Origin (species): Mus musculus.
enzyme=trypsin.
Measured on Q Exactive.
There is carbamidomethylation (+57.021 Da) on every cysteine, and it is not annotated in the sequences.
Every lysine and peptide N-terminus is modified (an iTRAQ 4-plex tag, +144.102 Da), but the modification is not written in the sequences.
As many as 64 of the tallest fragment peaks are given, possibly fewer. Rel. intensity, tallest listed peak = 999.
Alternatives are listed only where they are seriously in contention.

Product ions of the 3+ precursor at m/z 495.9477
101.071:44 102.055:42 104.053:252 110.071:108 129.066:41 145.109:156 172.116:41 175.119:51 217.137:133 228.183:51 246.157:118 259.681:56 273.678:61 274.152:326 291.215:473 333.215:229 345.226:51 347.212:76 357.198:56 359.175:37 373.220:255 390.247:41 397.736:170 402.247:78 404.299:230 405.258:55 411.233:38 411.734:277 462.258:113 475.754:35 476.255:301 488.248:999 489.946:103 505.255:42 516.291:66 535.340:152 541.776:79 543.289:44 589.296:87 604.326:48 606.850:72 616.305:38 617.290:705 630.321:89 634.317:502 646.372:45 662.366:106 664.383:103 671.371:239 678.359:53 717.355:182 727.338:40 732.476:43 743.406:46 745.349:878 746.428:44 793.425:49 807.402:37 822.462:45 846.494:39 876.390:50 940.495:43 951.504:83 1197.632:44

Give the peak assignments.
291.215,y1+ +K
404.299,y2+ +I
535.340,y3+ +M
664.383,y4+ +E
793.425,y5+ +E
940.495,y6+ +F
606.850,y7++ +K
274.152,b1+ +E
273.678,b2++ +K
347.212,b3++ +F
822.462,b4+ +E
411.734,b4++
951.504,b5+ +E
476.255,b5++
541.776,b6++ +M
646.372,y4-H2O+
246.157,a1+
489.946,parent-H2O+++
678.359,internal KFEE
102.055,immonium E
104.053,immonium M
145.109,intact tag

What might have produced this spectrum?
EKFEEMIK (99%)

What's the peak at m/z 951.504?
The signal at m/z 951.504 is annotated b5+: the first 5 residues (EKFEE), charge 1+.

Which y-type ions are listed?
y1, y2, y3, y4, y5, y6 and y7.